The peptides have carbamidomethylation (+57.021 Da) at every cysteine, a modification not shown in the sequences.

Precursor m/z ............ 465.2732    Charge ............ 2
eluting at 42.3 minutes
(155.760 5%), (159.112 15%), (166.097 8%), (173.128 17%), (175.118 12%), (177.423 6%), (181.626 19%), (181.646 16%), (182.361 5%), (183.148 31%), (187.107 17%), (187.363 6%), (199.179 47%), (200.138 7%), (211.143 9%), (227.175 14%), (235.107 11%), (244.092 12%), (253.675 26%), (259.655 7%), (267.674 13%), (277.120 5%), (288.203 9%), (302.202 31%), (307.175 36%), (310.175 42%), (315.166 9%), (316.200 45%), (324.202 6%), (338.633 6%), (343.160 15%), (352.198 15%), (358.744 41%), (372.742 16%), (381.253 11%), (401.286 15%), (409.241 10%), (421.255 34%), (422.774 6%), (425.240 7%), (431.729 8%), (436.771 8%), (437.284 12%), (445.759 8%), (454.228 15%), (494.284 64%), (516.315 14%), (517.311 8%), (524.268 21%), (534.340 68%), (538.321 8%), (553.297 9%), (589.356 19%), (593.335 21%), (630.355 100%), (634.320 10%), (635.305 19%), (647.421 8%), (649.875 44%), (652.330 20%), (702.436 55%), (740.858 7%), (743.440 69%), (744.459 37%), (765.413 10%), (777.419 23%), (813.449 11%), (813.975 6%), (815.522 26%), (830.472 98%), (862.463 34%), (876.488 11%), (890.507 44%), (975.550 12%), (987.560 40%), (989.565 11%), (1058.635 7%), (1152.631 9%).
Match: VSINDLIR
Assignment confidence: 99%
Alternative assignments: none close
Mods: none | Calculated mass: 928.5342 Da | Error: -2.5 ppm | Matched intensity: 23% | Bond coverage: 7 of 7 | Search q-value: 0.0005 | Species: Saccharomyces cerevisiae | Observed mass: 928.532 Da | Residues the ladder does not order: none
Annotation:
- 175.12: y1
- 288.20: y2
- 401.29: y3
- 516.32: y4
- 630.36: y5
- 743.44: y6
- 830.47: y7
- 187.11: b2
- 813.45: y7-17
- 159.11: a2
- 315.17: int. SIN
- 343.16: int. IND

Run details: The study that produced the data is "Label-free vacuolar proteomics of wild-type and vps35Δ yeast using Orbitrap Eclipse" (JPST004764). Organism: Saccharomyces cerevisiae. Enzyme used for proteolysis: trypsin. Peptides were fragmented with HCD and the spectra were recorded on Orbitrap Eclipse.